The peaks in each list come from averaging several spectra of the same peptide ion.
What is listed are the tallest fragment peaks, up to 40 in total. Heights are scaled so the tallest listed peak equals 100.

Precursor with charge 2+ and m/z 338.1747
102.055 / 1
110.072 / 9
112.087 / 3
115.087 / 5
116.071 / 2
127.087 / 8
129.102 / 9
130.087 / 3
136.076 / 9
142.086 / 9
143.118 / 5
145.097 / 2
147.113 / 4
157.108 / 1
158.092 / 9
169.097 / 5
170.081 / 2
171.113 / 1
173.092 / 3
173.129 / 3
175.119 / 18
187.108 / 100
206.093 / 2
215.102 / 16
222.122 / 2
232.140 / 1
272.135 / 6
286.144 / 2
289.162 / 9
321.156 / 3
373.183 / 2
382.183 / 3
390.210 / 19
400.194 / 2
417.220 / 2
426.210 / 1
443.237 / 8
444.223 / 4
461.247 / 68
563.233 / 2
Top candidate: DVATGGR - 99%
Explained intensity: 76%
Bond coverage: 5 of 6
Species: Escherichia coli
Fragment assignments: [(187.108, "a2"), (461.247, "y5"), (390.210, "y4"), (175.119, "y1"), (215.102, "b2"), (289.162, "y3"), (158.092, "y1-NH3"), (443.237, "y5-H2O"), (272.135, "y3-NH3"), (143.118, "int. VA-CO"), (112.087, "imm R-NH3"), (173.092, "int. AT"), (373.183, "y4-NH3"), (286.144, "b3"), (145.097, "int. AT-CO"), (222.122, "y5-H2O^2+"), (232.140, "y2"), (157.108, "y1-H2O"), (171.113, "int. VA")]

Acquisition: This sample is of Escherichia coli origin. The data were collected using HCD fragmentation.